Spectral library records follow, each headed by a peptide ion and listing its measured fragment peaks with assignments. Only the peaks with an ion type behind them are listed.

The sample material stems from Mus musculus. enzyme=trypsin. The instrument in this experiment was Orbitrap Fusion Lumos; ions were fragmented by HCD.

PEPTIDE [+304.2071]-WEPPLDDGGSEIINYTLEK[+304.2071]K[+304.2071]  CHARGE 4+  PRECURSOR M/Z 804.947
Masse 1487.70, Int. 63 = b11;
Masse 1271.62, Int. 55 = b9;
Masse 1157.58, Int. 76 = b7;
Masse 1042.55, Int. 103 = b6;
Masse 927.53, Int. 143 = b5;
Masse 865.54, Int. 104 = y9^2;
Masse 809.00, Int. 299 = y8^2;
Masse 752.46, Int. 302 = y7^2;
Masse 717.39, Int. 115 = b3;
Masse 695.44, Int. 177 = y6^2;
Masse 620.34, Int. 999 = b2;
Masse 613.90, Int. 235 = y5^2;
Masse 592.34, Int. 68 = a2;
Masse 563.38, Int. 144 = y4^2;
Masse 538.25, Int. 107 = internal PPLDD;
Masse 506.84, Int. 119 = y3^2;
Masse 491.29, Int. 188 = b1;
Masse 463.30, Int. 43 = a1;
Masse 451.32, Int. 172 = y1;
Masse 442.32, Int. 94 = y2^2;
Masse 423.22, Int. 132 = internal PPLD;
Masse 326.17, Int. 43 = internal PLD;
Masse 305.21, Int. 78 = cleaved tag
Probability correct: 0.99

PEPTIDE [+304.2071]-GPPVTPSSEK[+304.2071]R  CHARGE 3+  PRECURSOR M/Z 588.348
Masse 1304.75, Int. 282 = y9;
Masse 1108.63, Int. 271 = y7;
Masse 1007.58, Int. 604 = y6;
Masse 756.46, Int. 254 = b5;
Masse 701.40, Int. 959 = y10^2;
Masse 655.41, Int. 301 = b4;
Masse 652.88, Int. 275 = y9^2;
Masse 582.67, Int. 321 = precursor-17^3;
Masse 362.24, Int. 999 = b1;
Masse 304.21, Int. 363 = y2^2;
Masse 175.12, Int. 433 = y1
Probability correct: 0.99

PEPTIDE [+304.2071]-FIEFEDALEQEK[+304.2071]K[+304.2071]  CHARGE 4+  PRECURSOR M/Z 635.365
Masse 1156.58, Int. 236 = b7;
Masse 1085.54, Int. 250 = b6;
Masse 841.48, Int. 243 = b4;
Masse 813.48, Int. 130 = a4;
Masse 727.45, Int. 107 = y7^2;
Masse 694.41, Int. 820 = b3;
Masse 691.93, Int. 198 = y6^2;
Masse 626.88, Int. 87 = y5-17^2;
Masse 626.38, Int. 137 = y5-18^2;
Masse 570.87, Int. 371 = y4^2;
Masse 565.37, Int. 330 = b2;
Masse 562.35, Int. 292 = y4-17^2;
Masse 506.84, Int. 178 = y3^2;
Masse 452.28, Int. 200 = b1;
Masse 451.32, Int. 999 = y1;
Masse 442.31, Int. 270 = y2^2;
Masse 392.15, Int. 142 = internal FED;
Masse 305.21, Int. 388 = cleaved tag;
Masse 277.12, Int. 108 = internal EF;
Masse 245.08, Int. 180 = internal ED;
Masse 243.13, Int. 102 = internal IE;
Masse 120.08, Int. 442 = F immonium;
Masse 102.06, Int. 139 = E immonium
Probability correct: 0.99

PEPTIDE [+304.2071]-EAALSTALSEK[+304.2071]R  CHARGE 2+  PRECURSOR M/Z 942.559
Masse 1450.85, Int. 783 = y11;
Masse 1379.82, Int. 462 = y10;
Masse 1308.78, Int. 619 = y9;
Masse 1195.70, Int. 746 = y8;
Masse 1178.66, Int. 165 = y8-17;
Masse 1108.66, Int. 264 = y7;
Masse 1061.62, Int. 179 = b8;
Masse 1007.61, Int. 302 = y6;
Masse 948.54, Int. 267 = b7;
Masse 936.58, Int. 227 = y5;
Masse 934.04, Int. 700 = precursor-17^2;
Masse 933.55, Int. 521 = precursor-18^2;
Masse 920.54, Int. 174 = a7;
Masse 855.49, Int. 139 = b11^2;
Masse 823.50, Int. 146 = y4;
Masse 776.45, Int. 246 = b5;
Masse 689.41, Int. 519 = b4;
Masse 607.42, Int. 999 = y2;
Masse 576.33, Int. 861 = b3;
Masse 505.30, Int. 477 = b2;
Masse 434.26, Int. 907 = b1;
Masse 406.26, Int. 151 = a1;
Masse 305.21, Int. 309 = cleaved tag;
Masse 175.12, Int. 436 = y1
Probability correct: 0.99

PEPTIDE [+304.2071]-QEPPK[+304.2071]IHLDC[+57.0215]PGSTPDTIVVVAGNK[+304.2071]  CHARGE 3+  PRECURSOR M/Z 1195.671
Masse 1076.58, Int. 254 = b14-17^2;
Masse 991.05, Int. 160 = b12^2;
Masse 990.63, Int. 338 = y7;
Masse 891.56, Int. 432 = y6;
Masse 833.99, Int. 398 = b9^2;
Masse 792.49, Int. 539 = y5;
Masse 720.44, Int. 435 = b7^2 M+1;
Masse 719.94, Int. 420 = b7^2;
Masse 693.42, Int. 999 = y4;
Masse 659.37, Int. 166 = b3;
Masse 627.42, Int. 150 = internal PPK[+304.2071];
Masse 622.38, Int. 767 = y3;
Masse 594.87, Int. 210 = b5^2;
Masse 565.36, Int. 243 = y2;
Masse 562.32, Int. 842 = b2;
Masse 534.32, Int. 223 = a2;
Masse 526.21, Int. 139 = internal HLDC[+57.0215];
Masse 451.32, Int. 506 = y1;
Masse 433.27, Int. 830 = b1;
Masse 427.22, Int. 167 = internal PDTI;
Masse 305.21, Int. 455 = cleaved tag
Probability correct: 0.99